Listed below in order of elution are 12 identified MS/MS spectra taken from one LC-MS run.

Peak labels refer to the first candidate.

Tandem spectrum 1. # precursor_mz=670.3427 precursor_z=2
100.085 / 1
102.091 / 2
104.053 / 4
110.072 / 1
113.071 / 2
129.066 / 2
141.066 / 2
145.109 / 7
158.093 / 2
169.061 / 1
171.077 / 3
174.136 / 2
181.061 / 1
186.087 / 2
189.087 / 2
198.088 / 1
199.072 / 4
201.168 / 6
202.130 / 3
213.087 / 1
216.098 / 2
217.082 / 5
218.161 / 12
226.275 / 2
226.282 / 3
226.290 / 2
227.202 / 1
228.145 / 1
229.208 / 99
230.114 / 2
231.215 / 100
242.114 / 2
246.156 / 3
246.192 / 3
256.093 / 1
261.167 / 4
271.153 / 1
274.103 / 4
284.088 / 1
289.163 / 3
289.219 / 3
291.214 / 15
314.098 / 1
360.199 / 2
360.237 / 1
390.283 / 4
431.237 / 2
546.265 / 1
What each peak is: 291.214: y1+ | 390.283: y2+ | 246.156: b1+ | 360.199: b2+ | 431.237: b3+ | 546.265: b4+ | 218.161: a1+ | 104.053: immonium M | 145.109: tag ion
Sequence: [+144.1021]-TNADTDGMVK[+144.1021] (highly likely)

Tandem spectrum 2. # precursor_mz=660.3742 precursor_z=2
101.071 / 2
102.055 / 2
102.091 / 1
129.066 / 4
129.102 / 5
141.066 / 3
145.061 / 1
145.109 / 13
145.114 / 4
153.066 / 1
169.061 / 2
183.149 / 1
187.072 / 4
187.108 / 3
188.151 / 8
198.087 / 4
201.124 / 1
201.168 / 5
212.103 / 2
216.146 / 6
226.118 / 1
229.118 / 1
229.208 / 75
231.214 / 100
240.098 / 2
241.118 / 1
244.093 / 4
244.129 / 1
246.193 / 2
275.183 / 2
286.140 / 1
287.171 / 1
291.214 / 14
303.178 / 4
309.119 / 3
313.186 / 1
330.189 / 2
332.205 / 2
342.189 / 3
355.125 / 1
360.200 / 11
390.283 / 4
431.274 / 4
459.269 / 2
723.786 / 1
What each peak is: 291.214: y1+ | 390.283: y2+ | 216.146: b1+ | 303.178: b2+ | 360.200: b3+ | 459.269: b4+ | 342.189: b3-H2O+ | 188.151: a1+ | 275.183: a2+ | 332.205: a3+ | 431.274: a4+ | 102.055: immonium E | 145.109: tag ion
Sequence: [+144.1021]-ASGVEGADVVK[+144.1021] (almost certain)

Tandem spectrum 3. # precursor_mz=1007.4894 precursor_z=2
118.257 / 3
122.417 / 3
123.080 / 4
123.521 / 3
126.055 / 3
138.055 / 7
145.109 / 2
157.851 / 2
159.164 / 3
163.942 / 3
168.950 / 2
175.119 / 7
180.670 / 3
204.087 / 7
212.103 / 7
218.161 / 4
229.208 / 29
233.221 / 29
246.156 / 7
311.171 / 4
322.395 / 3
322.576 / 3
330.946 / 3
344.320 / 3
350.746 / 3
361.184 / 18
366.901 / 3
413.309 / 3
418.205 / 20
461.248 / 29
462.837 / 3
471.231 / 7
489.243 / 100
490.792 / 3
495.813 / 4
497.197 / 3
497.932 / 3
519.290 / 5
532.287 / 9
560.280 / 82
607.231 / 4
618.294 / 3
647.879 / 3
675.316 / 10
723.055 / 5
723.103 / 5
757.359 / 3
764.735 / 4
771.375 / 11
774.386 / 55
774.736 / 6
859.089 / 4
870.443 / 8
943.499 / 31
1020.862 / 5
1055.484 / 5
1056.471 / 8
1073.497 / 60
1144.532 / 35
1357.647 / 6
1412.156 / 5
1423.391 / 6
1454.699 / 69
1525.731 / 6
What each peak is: 175.119: y1+ | 618.294: y7+ | 675.316: y8+ | 774.386: y9+ | 1073.497: y12+ | 1144.532: y13+ | 1357.647: y15+ | 1454.699: y16+ | 1525.731: y17+ | 246.156: b1+ | 361.184: b2+ | 418.205: b3+ | 489.243: b4+ | 560.280: b5+ | 771.375: b7+ | 870.443: b8+ | 757.359: y9-NH3+ | 1055.484: y12-H2O+ | 1056.471: y12-NH3+ | 471.231: b4-H2O+ | 218.161: a1+ | 461.248: a4+ | 532.287: a5+ | 212.103: int PN | 311.171: int PNV | 145.109: tag ion
Sequence: [+144.1021]-TDGAAPNVAPSDVGGGGGTNR (almost certain)

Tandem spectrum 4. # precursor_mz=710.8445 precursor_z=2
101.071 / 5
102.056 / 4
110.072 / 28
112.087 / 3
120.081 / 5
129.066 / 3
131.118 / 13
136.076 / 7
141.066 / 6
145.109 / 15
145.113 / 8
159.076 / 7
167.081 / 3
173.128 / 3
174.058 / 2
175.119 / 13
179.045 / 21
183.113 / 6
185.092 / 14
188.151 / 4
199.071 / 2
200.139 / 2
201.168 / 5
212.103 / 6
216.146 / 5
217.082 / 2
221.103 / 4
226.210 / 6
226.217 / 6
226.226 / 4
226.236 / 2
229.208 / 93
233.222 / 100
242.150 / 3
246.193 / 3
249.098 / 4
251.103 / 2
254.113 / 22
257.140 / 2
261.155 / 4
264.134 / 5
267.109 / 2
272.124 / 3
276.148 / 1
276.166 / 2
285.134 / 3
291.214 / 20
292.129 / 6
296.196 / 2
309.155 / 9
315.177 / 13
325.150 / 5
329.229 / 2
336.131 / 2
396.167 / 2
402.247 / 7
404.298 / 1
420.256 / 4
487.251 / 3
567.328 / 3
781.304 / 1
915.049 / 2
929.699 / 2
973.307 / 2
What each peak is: 291.214: y1+ | 420.256: y2+ | 567.328: y3+ | 185.092: b2+ | 272.124: b3+ | 402.247: y2-H2O+ | 167.081: b2-H2O+ | 254.113: b3-H2O+ | 325.150: b4-H2O+ | 102.056: immonium E | 110.072: immonium H | 120.081: immonium F | 145.109: tag ion
Sequence: [+42.0106]-AASAASSEHFEK[+144.1021] (highly likely)

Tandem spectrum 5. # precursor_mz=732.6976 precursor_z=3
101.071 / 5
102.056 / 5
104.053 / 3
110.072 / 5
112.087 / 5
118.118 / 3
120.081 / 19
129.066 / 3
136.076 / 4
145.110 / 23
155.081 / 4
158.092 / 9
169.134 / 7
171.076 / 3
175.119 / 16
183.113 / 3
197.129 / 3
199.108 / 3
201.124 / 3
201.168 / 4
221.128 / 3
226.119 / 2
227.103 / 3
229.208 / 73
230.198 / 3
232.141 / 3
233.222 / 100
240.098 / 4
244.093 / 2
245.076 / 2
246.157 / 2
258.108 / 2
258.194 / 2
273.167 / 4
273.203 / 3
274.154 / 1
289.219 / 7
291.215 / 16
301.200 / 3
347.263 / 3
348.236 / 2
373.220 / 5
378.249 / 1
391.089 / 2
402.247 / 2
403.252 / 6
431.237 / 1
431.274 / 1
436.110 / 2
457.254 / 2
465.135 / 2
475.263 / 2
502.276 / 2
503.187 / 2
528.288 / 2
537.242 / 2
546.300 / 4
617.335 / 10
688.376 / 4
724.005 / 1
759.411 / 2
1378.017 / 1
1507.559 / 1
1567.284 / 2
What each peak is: 175.119: y1+ | 232.141: y2+ | 273.167: b1+ | 475.263: b3+ | 546.300: b4+ | 617.335: b5+ | 688.376: b6+ | 759.411: b7+ | 158.092: y1-NH3+ | 457.254: b3-H2O+ | 528.288: b4-H2O+ | 101.071: immonium Q | 102.056: immonium E | 112.087: immonium R-NH3 | 120.081: immonium F | 145.110: tag ion
Sequence: [+144.1021]-QTTAAAAATFSEQVGGGSGGAGR (highly likely)

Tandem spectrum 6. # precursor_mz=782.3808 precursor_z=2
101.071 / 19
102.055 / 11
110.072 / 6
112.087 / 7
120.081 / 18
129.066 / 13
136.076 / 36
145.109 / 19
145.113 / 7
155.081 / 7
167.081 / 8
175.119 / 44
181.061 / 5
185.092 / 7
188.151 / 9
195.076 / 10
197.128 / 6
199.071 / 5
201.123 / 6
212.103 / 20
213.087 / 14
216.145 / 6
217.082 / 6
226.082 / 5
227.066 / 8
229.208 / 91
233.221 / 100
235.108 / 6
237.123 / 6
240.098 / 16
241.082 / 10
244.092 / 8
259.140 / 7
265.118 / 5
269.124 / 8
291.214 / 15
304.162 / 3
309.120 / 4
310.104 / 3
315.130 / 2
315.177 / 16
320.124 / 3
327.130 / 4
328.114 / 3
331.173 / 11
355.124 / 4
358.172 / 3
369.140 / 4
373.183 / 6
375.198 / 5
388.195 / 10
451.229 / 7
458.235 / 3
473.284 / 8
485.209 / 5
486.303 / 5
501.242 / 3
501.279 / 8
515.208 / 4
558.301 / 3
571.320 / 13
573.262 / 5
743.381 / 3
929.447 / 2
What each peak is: 175.119: y1+ | 304.162: y2+ | 375.198: y3+ | 216.145: b1+ | 331.173: b2+ | 388.195: b3+ | 501.279: b4+ | 558.301: b5+ | 743.381: b7+ | 929.447: b9+ | 358.172: y3-NH3+ | 458.235: y4-CH4SO+ | 571.320: y5-CH4SO+ | 188.151: a1+ | 473.284: a4+ | 101.071: immonium Q | 102.055: immonium E | 112.087: immonium R-NH3 | 145.109: tag ion
Sequence: [+144.1021]-ADGLGGQADLM[+15.9949]AER (highly likely)

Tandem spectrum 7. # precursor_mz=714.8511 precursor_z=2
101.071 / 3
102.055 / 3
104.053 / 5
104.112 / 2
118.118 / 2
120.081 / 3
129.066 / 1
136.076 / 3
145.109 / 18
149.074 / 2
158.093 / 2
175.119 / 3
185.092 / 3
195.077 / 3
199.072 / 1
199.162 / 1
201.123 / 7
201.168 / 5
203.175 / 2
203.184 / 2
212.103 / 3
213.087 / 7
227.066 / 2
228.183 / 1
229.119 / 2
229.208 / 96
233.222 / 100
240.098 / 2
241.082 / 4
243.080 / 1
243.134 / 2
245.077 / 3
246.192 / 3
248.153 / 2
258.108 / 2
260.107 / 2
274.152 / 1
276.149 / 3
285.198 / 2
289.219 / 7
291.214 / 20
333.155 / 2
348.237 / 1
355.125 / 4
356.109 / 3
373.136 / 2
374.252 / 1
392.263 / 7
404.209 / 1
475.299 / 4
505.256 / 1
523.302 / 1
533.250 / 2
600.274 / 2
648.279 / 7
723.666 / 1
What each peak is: 291.214: y1+ | 392.263: y2+ | 276.149: b1+ | 404.209: b2+ | 533.250: b3+ | 648.279: b4+ | 374.252: y2-H2O+ | 475.299: y3-CH4SO+ | 248.153: a1+ | 505.256: a3+ | 101.071: immonium Q | 102.055: immonium E | 104.053: immonium M | 145.109: tag ion
Sequence: [+144.1021]-MQEDIEM[+15.9949]TK[+144.1021] (highly likely)

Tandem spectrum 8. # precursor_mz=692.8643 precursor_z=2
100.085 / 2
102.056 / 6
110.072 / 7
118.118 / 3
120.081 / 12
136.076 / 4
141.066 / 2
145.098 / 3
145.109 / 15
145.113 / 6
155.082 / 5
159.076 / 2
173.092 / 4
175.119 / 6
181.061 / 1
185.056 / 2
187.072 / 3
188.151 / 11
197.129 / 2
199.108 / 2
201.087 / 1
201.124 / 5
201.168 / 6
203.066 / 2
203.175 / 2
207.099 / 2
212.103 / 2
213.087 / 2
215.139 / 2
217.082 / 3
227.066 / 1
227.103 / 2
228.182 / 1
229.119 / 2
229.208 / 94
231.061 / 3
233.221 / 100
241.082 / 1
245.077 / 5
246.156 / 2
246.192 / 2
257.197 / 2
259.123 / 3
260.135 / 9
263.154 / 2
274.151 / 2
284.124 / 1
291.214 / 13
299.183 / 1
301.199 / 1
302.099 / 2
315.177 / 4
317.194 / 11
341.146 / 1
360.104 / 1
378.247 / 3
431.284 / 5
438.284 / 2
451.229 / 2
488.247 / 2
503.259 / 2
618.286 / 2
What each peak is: 291.214: y1+ | 438.284: y2+ | 317.194: b2+ | 503.259: b4+ | 618.286: b5+ | 299.183: b2-H2O+ | 188.151: a1+ | 102.056: immonium E | 120.081: immonium F | 145.109: tag ion
Sequence: [+144.1021]-ATADDELSFK[+144.1021] (highly likely)

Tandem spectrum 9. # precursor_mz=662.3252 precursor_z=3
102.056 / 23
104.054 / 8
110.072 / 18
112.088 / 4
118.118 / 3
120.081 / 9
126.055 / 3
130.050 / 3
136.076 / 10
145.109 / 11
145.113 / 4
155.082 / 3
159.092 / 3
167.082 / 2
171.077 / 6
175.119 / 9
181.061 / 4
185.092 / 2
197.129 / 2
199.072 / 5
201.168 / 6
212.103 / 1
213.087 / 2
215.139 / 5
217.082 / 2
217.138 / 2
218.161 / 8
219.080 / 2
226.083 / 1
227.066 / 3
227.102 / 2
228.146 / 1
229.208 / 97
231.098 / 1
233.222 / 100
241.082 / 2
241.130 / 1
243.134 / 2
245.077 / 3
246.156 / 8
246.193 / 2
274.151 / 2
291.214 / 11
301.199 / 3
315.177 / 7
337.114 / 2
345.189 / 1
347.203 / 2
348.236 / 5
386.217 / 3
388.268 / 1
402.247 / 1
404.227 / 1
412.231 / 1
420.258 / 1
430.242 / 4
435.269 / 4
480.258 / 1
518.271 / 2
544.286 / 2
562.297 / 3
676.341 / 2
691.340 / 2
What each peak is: 291.214: y1+ | 348.236: y2+ | 435.269: y3+ | 246.156: b1+ | 347.203: b2+ | 562.297: b4+ | 691.340: b5+ | 274.151: y4-NH3++ | 430.242: b3-H2O+ | 544.286: b4-H2O+ | 218.161: a1+ | 420.258: a3+ | 102.056: immonium E | 104.054: immonium M | 145.109: tag ion
Sequence: [+144.1021]-TTTNEELEDMLESGK[+144.1021] (highly likely)

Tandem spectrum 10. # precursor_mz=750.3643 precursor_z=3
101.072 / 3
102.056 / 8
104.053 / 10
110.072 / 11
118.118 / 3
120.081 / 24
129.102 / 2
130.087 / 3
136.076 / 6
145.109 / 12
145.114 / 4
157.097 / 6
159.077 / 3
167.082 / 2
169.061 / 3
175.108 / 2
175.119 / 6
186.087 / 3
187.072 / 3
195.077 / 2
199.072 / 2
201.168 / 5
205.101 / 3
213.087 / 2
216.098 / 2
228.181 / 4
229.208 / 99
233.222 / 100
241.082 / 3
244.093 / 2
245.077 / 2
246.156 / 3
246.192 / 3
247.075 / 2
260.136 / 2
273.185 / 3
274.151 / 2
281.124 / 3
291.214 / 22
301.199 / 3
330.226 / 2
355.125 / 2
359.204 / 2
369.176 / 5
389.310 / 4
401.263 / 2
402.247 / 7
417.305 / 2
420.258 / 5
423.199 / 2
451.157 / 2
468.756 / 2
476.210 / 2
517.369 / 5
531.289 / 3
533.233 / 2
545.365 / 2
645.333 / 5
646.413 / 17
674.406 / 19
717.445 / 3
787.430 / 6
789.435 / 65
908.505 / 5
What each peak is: 291.214: y1+ | 420.258: y2+ | 417.305: b1+ | 545.365: b2+ | 273.185: b2++ | 674.406: b3+ | 789.435: b4+ | 468.756: b5++ | 402.247: y2-H2O+ | 531.289: y3-H2O+ | 645.333: y4-H2O+ | 389.310: a1+ | 517.369: a2+ | 646.413: a3+ | 101.072: immonium Q | 102.056: immonium E | 104.053: immonium M | 120.081: immonium F | 145.109: tag ion
Sequence: [+144.1021]-K[+144.1021]QEDFMTTMDANEEK[+144.1021] (almost certain)

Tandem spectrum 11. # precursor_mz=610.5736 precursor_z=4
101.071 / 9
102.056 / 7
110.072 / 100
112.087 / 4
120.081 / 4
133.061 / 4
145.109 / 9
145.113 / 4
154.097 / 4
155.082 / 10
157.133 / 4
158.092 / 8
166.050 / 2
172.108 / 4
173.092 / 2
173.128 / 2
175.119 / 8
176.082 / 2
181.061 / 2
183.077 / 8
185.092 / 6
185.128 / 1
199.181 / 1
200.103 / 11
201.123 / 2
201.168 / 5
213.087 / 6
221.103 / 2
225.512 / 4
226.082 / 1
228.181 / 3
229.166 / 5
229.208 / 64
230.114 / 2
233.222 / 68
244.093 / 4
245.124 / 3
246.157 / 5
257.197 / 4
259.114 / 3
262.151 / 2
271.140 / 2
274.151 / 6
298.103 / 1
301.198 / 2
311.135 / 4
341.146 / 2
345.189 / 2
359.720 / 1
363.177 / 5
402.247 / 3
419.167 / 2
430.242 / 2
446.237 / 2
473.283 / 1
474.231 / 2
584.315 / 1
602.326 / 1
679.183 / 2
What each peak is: 175.119: y1+ | 262.151: y2+ | 274.151: b1+ | 345.189: b2+ | 474.231: b3+ | 158.092: y1-NH3+ | 245.124: y2-NH3+ | 246.157: a1+ | 446.237: a3+ | 271.140: int AQA | 341.146: int PDQ | 473.283: int AEK[+144.1021] | 101.071: immonium Q | 102.056: immonium E | 110.072: immonium H | 112.087: immonium R-NH3 | 145.109: tag ion
Sequence: [+144.1021]-EAEK[+144.1021]LESEHPDQAQAILSR (highly likely)

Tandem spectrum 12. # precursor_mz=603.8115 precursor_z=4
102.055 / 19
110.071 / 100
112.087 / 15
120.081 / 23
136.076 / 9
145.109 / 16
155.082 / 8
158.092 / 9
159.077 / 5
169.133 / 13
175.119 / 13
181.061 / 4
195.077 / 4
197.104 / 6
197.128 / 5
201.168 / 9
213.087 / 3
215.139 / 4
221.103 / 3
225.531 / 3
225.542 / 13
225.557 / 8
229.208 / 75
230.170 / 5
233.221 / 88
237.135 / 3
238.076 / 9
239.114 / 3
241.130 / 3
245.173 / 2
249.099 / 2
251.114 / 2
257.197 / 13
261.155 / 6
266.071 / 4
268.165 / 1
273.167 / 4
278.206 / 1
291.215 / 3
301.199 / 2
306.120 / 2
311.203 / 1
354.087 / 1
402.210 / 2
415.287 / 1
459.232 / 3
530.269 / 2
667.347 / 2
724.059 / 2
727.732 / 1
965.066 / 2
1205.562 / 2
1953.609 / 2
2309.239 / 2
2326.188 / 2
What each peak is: 175.119: y1+ | 273.167: b1+ | 402.210: b2+ | 459.232: b3+ | 530.269: b4+ | 158.092: y1-NH3+ | 245.173: a1+ | 102.055: immonium E | 110.071: immonium H | 112.087: immonium R-NH3 | 145.109: tag ion
Sequence: [+144.1021]-QEGAETLELSADGRPVTTHTR (highly likely)

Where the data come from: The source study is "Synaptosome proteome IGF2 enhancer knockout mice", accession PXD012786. This sample is of Mus musculus origin. An enhancer in the IGF2 locus found hypomethylated in neurons of people with major psychosis was deleted in mice to test its role in dopamine function. Striatal synaptosomes from wild-type and Igf2 enhancer knockout mice (two pools of three mice per genotype) were compared by iTRAQ 4-plex quantitative proteomics. The sample: strain: 129S1 background; material: striatal synaptosomes; itraq channels: wild type and Igf2 enhancer knockout striatum pools. Digest: trypsin. The spectra were recorded on Q Exactive.